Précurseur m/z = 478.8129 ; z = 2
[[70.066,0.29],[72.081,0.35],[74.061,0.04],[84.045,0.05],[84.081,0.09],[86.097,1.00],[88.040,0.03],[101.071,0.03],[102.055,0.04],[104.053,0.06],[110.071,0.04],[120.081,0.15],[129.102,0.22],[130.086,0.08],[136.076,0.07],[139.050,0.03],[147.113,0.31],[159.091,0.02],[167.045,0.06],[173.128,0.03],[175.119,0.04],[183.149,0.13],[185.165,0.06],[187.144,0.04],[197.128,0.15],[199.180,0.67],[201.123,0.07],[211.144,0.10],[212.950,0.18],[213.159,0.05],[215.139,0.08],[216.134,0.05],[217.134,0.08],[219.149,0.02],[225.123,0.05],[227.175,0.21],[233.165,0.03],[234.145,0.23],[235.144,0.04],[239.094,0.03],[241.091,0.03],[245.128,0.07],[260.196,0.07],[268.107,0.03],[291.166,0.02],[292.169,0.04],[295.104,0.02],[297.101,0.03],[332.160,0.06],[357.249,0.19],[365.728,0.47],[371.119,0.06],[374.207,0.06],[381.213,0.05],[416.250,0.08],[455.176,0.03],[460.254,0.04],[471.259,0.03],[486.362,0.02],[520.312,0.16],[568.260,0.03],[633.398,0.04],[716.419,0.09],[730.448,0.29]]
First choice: LLPIYPIK
Est. probability: 99%
Mods: none
Formula: C49H81N9O10
Theoretical neutral mass: 955.6106 Da
Matched intensity: 61%
Bonds covered: 6 of 7
From protein: Oxidoreductase (CNAG_07365, J9VJ72)
Location: 258-265
Neutral mass: 955.611 Da
Residues whose order the peaks leave open: none
Fragment matches: 70.066 is imm P; 84.081 is imm K-NH3; 86.097 is imm L/I; 129.102 is y1-H2O; 130.086 is y1-NH3; 136.076 is imm Y; 147.113 is y1; 183.149 is internal LP-CO; 199.180 is a2; 211.144 is internal LP; 227.175 is b2; 260.196 is y2; 357.249 is y3; 365.728 is y6^2; 374.207 is internal PIY; 471.259 is internal PIYP; 520.312 is y4; 633.398 is y5; 730.448 is y6

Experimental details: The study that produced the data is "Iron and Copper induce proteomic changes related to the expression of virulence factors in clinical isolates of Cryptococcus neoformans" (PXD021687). The sample was obtained from Cryptococcus neoformans VNI. Sample conditions: strain: clinical isolate 2807 (VNI); material: cytoplasmic protein extract of yeast cells; medium: minimal medium. Digest: trypsin. The peptides were measured on Q Exactive HF.